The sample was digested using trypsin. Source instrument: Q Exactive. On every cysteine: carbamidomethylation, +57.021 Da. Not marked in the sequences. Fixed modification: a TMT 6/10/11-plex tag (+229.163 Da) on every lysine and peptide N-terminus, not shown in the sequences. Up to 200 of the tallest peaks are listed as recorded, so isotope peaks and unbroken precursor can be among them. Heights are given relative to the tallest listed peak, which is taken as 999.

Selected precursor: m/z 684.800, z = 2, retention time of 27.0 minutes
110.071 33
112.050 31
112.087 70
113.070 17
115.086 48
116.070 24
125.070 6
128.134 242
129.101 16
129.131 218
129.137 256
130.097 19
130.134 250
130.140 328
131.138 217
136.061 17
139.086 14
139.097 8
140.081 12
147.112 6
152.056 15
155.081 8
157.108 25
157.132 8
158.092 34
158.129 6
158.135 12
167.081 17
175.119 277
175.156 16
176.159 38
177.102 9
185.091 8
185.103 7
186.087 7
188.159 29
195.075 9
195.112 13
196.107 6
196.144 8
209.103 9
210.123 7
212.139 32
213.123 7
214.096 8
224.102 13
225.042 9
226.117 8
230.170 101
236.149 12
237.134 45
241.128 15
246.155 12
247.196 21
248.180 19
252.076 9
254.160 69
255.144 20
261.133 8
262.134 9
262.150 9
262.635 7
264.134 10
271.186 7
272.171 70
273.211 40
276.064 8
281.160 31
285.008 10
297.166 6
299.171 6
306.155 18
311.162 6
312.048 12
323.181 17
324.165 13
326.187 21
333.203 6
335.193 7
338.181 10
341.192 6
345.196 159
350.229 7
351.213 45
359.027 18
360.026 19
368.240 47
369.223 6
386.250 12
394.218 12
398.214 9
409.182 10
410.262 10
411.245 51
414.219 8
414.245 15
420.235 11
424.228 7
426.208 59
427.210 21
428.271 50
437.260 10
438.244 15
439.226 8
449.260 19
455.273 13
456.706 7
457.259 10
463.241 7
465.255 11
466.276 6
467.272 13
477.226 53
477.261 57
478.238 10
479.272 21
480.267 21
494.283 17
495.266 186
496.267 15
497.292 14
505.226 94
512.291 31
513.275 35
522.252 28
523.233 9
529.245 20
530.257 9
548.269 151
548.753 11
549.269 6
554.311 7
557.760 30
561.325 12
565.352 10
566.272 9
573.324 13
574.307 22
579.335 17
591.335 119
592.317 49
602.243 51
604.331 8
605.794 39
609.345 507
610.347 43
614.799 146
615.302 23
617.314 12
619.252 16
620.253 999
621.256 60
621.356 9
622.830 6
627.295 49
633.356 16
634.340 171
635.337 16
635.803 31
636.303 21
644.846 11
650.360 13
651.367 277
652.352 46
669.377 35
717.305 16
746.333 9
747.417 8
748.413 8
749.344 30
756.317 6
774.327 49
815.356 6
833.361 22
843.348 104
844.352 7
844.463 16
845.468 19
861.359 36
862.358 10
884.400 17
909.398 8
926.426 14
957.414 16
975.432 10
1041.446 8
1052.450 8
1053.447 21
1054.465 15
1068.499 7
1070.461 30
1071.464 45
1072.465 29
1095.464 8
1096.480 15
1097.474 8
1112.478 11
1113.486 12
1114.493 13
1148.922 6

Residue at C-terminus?
R (arginine).

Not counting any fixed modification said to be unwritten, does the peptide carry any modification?
Yes. Reportable: phosphorylation on S6.

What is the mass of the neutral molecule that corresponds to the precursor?
M = (m/z − 1.00728) × 2 = 1367.585 Da.

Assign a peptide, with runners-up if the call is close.
1) DCDPGS[Phospho]PRR	98%

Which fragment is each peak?
112.087 is R-NH3 immonium; 128.134 is reporter; 129.131 is reporter; 129.137 is reporter; 130.134 is reporter; 130.140 is reporter; 131.138 is reporter; 155.081 is int(PG); 157.108 is y1-H2O+; 158.092 is y1-NH3+; 175.119 is y1+; 230.170 is cleaved tag; 254.160 is int(PR); 276.064 is int(CD); 326.187 is y6-H3PO4++; 345.196 is b1+; 410.262 is y3-H2O+; 411.245 is y3-NH3+; 428.271 is y3+; 497.292 is y4-H3PO4+; 505.226 is b2+; 548.753 is b8-H3PO4++; 554.311 is y5-H3PO4+; 602.243 is b3-H2O+; 620.253 is b3+; 621.256 is b3+ iso1; 651.367 is y6-H3PO4+; 717.305 is b4+; 746.333 is a5+; 749.344 is y6+; 756.317 is b5-H2O+; 774.327 is b5+; 843.348 is b6-H3PO4+; 844.352 is b6-H3PO4+ iso1; 926.426 is y8-H3PO4+

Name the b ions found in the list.
b1, b2, b3, b4 and b5.

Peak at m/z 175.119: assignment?
The ion y1+ gives the peak at m/z 175.119; it corresponds to the last residue (R), charge 1+.

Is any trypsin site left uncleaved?
After R8; 1 in total.

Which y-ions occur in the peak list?
y1, y3 and y6.